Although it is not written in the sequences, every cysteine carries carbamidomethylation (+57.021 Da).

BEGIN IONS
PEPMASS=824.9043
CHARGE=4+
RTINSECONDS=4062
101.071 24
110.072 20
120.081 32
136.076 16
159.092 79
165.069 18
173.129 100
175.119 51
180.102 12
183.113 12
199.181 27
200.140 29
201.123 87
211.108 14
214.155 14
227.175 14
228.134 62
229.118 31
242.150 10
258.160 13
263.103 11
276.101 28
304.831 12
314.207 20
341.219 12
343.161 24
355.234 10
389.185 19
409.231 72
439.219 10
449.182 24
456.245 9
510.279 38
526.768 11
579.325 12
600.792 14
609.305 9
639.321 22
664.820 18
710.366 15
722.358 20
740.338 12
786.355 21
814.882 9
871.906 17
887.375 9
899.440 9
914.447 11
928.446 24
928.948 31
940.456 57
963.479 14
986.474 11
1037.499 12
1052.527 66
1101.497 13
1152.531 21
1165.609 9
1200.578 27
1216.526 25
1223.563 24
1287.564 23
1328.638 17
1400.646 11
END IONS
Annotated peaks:
| m/z | ion |
|---|---|
| 175.119 | y1 +R |
| 409.231 | y3 +PH |
| 510.279 | y4 +T |
| 639.321 | y5 +E |
| 786.355 | y6 +M[+15.9949] |
| 899.440 | y7 +L |
| 986.474 | y8 +S |
| 1101.497 | y9 +D |
| 1216.526 | y10 +D |
| 1287.564 | y11 +A |
| 1400.646 | y12 +L |
| 814.882 | y14^2 +LD |
| 871.906 | y15^2 +N |
| 928.446 | y16^2 +L |
| 201.123 | b2 +SL |
| 314.207 | b3 +I |
| 579.325 | b6 +AGH |
| 710.366 | b7 +M |
| 940.456 | b9 +TE |
| 1200.578 | b11 +IM[+15.9949] |
| 600.792 | b11^2 |
| 1328.638 | b12 +Q |
| 664.820 | b12^2 |
| 722.358 | y6-CH4SO |
| 1037.499 | y9-CH4SO |
| 1152.531 | y10-CH4SO |
| 1223.563 | y11-CH4SO |
| 183.113 | b2-H2O |
| 173.129 | a2 |
| 199.181 | internal-LI-CO |
| 200.140 | internal-LN-CO |
| 214.155 | internal-QL-CO |
| 227.175 | internal-LI |
| 228.134 | internal-LN |
| 229.118 | internal-LD |
| 242.150 | internal-QL |
| 276.101 | internal-M[+15.9949]Q |
| 341.219 | internal-LLN |
| 343.161 | internal-NLD |
| 355.234 | internal-QLL |
| 389.185 | internal-IM[+15.9949]Q |
| 456.245 | internal-LNLD |
| 101.071 | immonium Q |
| 110.072 | immonium H |
| 928.948 | y16^2 13C |
Best hit: SLIAGHMTEIM[+15.9949]QLLNLDLADDSLM[+15.9949]ETPHR - 0.99
PTMs: oxidation on M11 and oxidation on M24
Precursor error: -0.2 ppm
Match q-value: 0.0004
Protein: GTP cyclohydrolase 1 (folE, P0A6T7)

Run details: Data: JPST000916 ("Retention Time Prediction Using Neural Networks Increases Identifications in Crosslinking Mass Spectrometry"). The sample was obtained from Escherichia coli. Sample details: strain: K-12 BW25113; material: cell lysate (soluble high molecular weight proteome); treatment: crosslinked with disuccinimidyl suberate; extract: SEC fractions pooled, SCX and hSAX fractionation; fraction: SCX 18, hSAX 10. The proteins had been digested by trypsin. Measured on Q Exactive.